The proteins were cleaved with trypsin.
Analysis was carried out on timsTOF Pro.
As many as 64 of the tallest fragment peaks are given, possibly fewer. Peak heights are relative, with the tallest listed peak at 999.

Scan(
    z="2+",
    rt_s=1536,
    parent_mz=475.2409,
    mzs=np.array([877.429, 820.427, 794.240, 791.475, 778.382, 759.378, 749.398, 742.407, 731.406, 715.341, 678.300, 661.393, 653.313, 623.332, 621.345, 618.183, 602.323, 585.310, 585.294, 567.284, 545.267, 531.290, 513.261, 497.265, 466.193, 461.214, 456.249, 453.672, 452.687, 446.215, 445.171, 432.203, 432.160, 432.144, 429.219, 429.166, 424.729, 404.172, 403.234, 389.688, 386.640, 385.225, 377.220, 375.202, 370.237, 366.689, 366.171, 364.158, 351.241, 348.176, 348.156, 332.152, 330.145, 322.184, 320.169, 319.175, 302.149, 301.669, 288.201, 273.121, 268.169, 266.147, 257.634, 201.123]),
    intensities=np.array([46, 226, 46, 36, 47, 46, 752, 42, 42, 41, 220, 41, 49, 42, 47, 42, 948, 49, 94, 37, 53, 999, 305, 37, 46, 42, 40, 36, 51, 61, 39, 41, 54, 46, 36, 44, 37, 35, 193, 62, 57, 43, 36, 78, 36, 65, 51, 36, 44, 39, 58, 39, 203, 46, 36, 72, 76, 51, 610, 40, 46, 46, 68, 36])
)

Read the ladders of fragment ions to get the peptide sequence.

The precursor has m/z 475.2409 and charge 2+, which gives a neutral mass of 948.467 Da.

y ladder (C-terminus first), start = water + proton (19.018):
y2 288.201: +269.183 = a gap consistent with L/I + R
y3 403.234: +115.033 = D
y4 531.290: +128.056 = Q
y5 602.323: +71.033 = A
y6 749.398: +147.075 = F
y7 820.427: +71.029 = A
Last y ion to MH+: 129.05 = E

These singly charged ions give only part of the sequence: EAFAQD<gap 269.183>.

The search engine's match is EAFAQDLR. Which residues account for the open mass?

LR accounts for the 269.183 gap (calc. 269.185).
The whole peptide comes to 948.466 Da, against 948.467 measured.

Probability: 99%
Identified fragments:
mz,ion
257.634,y_4-NH3 2+
266.147,y_4 2+
288.201,y_2
301.669,y_5 2+
330.145,b_3-H2O
348.156,b_3
366.689,y_6-NH3 2+
375.202,y_6 2+
385.225,y_3-H2O
403.234,y_3
531.290,y_4
585.294,y_5-NH3
602.323,y_5
749.398,y_6
820.427,y_7